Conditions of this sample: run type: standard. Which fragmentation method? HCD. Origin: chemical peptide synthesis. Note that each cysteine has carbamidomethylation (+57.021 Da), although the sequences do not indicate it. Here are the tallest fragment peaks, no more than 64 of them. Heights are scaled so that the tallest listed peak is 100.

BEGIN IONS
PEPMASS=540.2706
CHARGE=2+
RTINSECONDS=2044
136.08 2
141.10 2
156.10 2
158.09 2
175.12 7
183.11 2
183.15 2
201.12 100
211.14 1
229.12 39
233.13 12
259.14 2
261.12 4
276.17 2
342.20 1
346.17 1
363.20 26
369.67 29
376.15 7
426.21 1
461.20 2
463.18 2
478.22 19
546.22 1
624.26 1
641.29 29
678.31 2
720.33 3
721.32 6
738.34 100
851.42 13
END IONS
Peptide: DILPYDSTR
Chance of being right: 99%
Modified residues: none
Formula: C47H74N12O17
Error: -2.6 ppm
Matched intensity: 98%
Cleavages seen: 7 of 8
Measured neutral mass: 1078.527 Da
Peak annotations: 136.08 (imm Y), 158.09 (y1-NH3), 175.12 (y1), 183.15 (internal LP-CO), 201.12 (a2), 211.14 (internal LP), 229.12 (b2), 233.13 (internal PY-CO), 259.14 (y2-NH3), 261.12 (internal PY), 276.17 (y2), 342.20 (b3), 346.17 (y3-NH3), 363.20 (y3), 369.67 (y6(2+)), 376.15 (internal PYD), 426.21 (y7(2+)), 461.20 (y4-NH3), 463.18 (internal PYDS), 478.22 (y4), 624.26 (y5-NH3), 641.29 (y5), 720.33 (y6-H2O), 721.32 (y6-NH3), 738.34 (y6), 851.42 (y7)